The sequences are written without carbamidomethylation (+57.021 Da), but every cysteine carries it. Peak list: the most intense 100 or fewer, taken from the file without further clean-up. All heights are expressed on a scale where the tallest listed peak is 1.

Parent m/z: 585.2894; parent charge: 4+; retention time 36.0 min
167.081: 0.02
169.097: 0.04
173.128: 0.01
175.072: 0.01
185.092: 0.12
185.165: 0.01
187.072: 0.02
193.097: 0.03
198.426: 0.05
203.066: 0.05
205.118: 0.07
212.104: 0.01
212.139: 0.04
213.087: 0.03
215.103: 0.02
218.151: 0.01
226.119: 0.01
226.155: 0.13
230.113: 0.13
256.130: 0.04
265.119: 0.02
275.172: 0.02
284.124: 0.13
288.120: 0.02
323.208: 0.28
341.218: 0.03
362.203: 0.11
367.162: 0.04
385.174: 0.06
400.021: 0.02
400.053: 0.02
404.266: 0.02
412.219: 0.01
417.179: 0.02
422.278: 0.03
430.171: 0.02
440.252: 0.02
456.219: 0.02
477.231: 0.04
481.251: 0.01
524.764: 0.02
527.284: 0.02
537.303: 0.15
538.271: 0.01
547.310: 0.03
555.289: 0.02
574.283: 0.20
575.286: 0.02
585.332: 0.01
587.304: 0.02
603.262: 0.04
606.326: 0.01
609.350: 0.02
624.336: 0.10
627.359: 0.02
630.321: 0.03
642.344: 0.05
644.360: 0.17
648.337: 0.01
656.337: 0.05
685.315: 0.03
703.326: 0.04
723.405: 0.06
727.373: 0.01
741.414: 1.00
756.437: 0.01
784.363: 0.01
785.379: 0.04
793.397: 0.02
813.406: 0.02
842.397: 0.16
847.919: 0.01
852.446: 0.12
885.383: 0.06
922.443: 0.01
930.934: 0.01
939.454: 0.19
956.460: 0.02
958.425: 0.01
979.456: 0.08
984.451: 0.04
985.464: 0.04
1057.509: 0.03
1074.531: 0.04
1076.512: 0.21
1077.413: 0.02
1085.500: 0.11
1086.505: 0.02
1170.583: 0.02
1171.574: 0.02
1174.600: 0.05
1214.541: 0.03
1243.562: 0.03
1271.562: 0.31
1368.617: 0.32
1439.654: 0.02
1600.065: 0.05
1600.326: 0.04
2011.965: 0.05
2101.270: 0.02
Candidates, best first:
  SAAPGETVSRPDHYEPPKVDSV (0.90)
Molecular formula: C101H156N28O36; Bonds covered: 8 of 21; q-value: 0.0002; Protein: Small ribosomal subunit protein eS1 (G4M051); Species: Schistosoma mansoni; Precursor neutral mass: 2337.128 Da; Order taken from the database: S1-A3, G5-V8, S9-D12, H13-E15, K18-D20, S21-V22
Peak assignments:
y2 205.118
b3-H2O 212.104
int APG 226.119
b3 230.113
int PGE 284.124
int GET 288.120
int PPK 323.208
y7-H2O^2+ 362.203
int PGET 385.174
int PPKV 422.278
int HYE 430.171
int PKVD 440.252
int SRPD 456.219
int PKVDS 527.284
int PPKVD 537.303
y5 547.310
int PPKVDS 624.336
y6 644.360
y7-H2O 723.405
y7 741.414
y14^2+ 813.406
y8-H2O 852.446
b10-NH3 939.454
y10 1170.583
y18 2011.965

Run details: The biological material was derived from Schistosoma mansoni. Conditions of this sample: material: esophageal fragment; time: adult, 45 days after mouse infection. Proteins were cut into peptides with trypsin.